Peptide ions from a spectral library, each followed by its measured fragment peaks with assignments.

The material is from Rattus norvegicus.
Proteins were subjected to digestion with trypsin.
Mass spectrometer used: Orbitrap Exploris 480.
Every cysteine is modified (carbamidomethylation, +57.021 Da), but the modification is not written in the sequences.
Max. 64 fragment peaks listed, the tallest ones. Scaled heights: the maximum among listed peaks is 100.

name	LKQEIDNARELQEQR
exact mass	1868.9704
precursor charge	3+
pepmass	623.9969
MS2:
120.08 : 6
129.07 : 2
129.10 : 100
136.08 : 3
147.11 : 10
175.12 : 13 [y1]
185.17 : 2
190.06 : 13
197.17 : 2
218.06 : 9
226.33 : 7
230.08 : 4
230.11 : 4
234.14 : 11
242.19 : 9 [b2]
243.13 : 2
248.16 : 2
258.11 : 4
276.13 : 2
285.15 : 2
298.05 : 2
303.18 : 11 [y2]
315.08 : 2
363.19 : 5
370.24 : 4 [b3]
417.25 : 4
430.10 : 2
526.25 : 11
530.33 : 3
537.60 : 2
574.96 : 2
580.63 : 4
586.30 : 11 [y14+++]
596.39 : 3
613.61 : 2
613.86 : 2
646.36 : 2
654.31 : 6
662.34 : 2
759.40 : 3
760.40 : 5
801.38 : 8
805.90 : 11 [y13-H2O++]
866.41 : 4
875.43 : 2
916.40 : 7
932.45 : 2
988.47 : 3
989.47 : 10
999.45 : 3
1030.45 : 9
1036.44 : 2
1118.52 : 3
1133.46 : 3
1143.44 : 4
1143.59 : 17 [y9]
1228.56 : 19
1246.60 : 18
1258.61 : 6 [y10]
1326.63 : 3
1371.70 : 12 [y11]
1500.74 : 26 [y12]
1628.80 : 58 [y13]
1756.89 : 5 [y14]
Chance of being right: 99%

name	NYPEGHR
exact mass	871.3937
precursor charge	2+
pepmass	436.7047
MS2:
120.08 : 5
129.10 : 63
136.07 : 2
136.08 : 47 [imm. Y]
139.09 : 1
146.06 : 11
147.11 : 8
155.08 : 3
159.11 : 1
167.09 : 3 [GH-CO internal]
175.12 : 26 [y1]
191.08 : 5
195.09 : 2 [GH internal]
199.11 : 4 [PE-CO internal]
205.10 : 4
217.08 : 3
226.12 : 2
226.32 : 13
226.34 : 6
227.10 : 3 [PE internal]
228.13 : 1
239.11 : 4
240.13 : 15
241.08 : 1
246.16 : 2
250.12 : 72 [a2]
254.15 : 2
275.21 : 1
278.11 : 3 [b2]
284.12 : 1 [PEG internal]
289.15 : 2 [y5-H2O++]
295.15 : 2 [y2-NH3]
298.15 : 33 [y5++]
313.12 : 1
316.65 : 17
331.65 : 3
337.19 : 1
349.18 : 6
359.21 : 2
369.20 : 20 [y3]
384.67 : 1
385.18 : 2
385.70 : 3
393.19 : 2
405.73 : 2
421.18 : 1 [PEGH internal]
421.46 : 1
427.74 : 2
444.25 : 1
478.23 : 3
498.24 : 16 [y4]
523.26 : 1
535.25 : 14
565.28 : 2
568.28 : 4
595.29 : 100 [y5]
596.35 : 2
612.35 : 2
627.32 : 3
632.30 : 37
644.41 : 2
662.30 : 2
727.38 : 2
768.34 : 5
Chance of being right: 98%